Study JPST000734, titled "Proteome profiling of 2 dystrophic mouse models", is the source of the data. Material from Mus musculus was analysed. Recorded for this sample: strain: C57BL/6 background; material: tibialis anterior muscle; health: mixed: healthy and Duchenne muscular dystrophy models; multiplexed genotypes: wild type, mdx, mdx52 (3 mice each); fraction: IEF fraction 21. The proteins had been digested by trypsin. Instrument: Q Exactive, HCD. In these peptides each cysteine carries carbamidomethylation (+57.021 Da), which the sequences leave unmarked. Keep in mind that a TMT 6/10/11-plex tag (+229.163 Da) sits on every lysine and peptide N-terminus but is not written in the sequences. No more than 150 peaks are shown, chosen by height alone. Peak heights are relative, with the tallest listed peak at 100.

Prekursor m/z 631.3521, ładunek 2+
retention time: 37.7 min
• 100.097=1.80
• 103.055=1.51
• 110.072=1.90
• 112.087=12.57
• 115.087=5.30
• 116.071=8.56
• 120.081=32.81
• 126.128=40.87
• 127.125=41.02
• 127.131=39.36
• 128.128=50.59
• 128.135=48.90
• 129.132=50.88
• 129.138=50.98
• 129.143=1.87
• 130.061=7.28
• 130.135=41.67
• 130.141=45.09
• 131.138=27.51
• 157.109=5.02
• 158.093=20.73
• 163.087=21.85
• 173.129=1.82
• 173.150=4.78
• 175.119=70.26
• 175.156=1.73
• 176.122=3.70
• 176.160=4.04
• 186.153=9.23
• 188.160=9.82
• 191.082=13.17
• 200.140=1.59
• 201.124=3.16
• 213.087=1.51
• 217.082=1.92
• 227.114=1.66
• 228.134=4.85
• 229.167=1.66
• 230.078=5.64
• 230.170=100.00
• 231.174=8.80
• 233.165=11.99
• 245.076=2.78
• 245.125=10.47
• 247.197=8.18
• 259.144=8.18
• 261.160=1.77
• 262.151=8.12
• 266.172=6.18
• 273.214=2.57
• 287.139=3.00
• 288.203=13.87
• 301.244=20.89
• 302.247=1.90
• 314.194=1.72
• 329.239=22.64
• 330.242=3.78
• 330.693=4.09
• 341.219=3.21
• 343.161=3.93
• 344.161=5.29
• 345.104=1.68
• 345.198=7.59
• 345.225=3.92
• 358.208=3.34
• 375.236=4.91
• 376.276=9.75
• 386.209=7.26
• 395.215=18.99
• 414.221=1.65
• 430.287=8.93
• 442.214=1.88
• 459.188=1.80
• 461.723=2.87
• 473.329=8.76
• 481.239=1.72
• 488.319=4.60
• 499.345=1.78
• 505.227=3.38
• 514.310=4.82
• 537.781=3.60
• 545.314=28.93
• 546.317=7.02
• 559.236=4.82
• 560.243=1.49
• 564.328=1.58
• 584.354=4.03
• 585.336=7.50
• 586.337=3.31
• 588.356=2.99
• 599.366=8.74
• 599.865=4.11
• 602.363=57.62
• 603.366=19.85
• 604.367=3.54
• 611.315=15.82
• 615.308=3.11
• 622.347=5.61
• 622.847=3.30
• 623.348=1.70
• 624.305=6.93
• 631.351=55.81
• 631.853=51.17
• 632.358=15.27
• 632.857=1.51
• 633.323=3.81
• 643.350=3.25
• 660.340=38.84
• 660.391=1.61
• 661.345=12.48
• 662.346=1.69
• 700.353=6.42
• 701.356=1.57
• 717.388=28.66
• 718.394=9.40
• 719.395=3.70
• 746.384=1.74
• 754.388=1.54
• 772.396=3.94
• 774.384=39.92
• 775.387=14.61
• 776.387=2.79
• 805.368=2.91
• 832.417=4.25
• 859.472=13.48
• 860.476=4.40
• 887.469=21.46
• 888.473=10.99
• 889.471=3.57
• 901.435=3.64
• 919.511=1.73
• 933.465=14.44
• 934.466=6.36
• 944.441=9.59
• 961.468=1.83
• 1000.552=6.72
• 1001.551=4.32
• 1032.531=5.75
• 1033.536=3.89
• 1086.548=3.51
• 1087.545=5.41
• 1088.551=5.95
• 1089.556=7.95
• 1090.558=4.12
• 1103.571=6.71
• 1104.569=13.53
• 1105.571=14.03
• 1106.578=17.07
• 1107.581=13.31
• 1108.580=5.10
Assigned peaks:
mz,ion
175.119,y1
262.151,y2
375.236,y3
488.319,y4
602.363,y5
717.388,y6
832.417,y7
933.465,y8
329.239,b1
430.287,b2
545.314,b3
660.340,b4
774.384,b5
887.469,b6
1000.552,b7
157.109,y1-H2O
158.093,y1-NH3
245.125,y2-NH3
358.208,y3-NH3
584.354,y5-H2O
585.336,y5-NH3
301.244,a1
746.384,a5
859.472,a6
622.347,p-H2O(2+)
631.351,p(2+)
173.129,int. LS-CO
200.140,int. NL-CO
201.124,int. LS
217.082,int. TN[Deamidated]
228.134,int. NL
230.078,int. DN
341.219,int. NLL
343.161,int. DNL
345.104,int. N[Deamidated]DN
112.087,imm. R-NH3
230.170,tag ion
126.128,reporter ion
127.125,reporter ion
127.131,reporter ion
128.128,reporter ion
128.135,reporter ion
129.132,reporter ion
129.138,reporter ion
129.143,reporter ion
130.135,reporter ion
130.141,reporter ion
131.138,reporter ion
176.122,y1 M+1
231.174,tag ion M+1
302.247,a1 M+1
330.242,b1 M+1
546.317,b3 M+1
586.337,y5-NH3 M+1
603.366,y5 M+1
604.367,y5 M+2
622.847,p-H2O(2+) M+1
623.348,p-H2O(2+) M+2
631.853,p(2+) M+1
632.358,p(2+) M+2
632.857,p(2+) M+3
661.345,b4 M+1
662.346,b4 M+2
718.394,y6 M+1
719.395,y6 M+2
775.387,b5 M+1
776.387,b5 M+2
860.476,a6 M+1
888.473,b6 M+1
889.471,b6 M+2
934.466,y8 M+1
1001.551,b7 M+1
Best match: VTN[Deamidated]DNLLSR
Confidence: 99%
Modified residues: deamidation on N3 | Formula: C50[13C]4H93N14[15N]O19 | Calculated monoisotopic mass: 1260.6877 Da | Precursor mass error: +1.6 ppm | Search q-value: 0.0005 | Organism: Mus musculus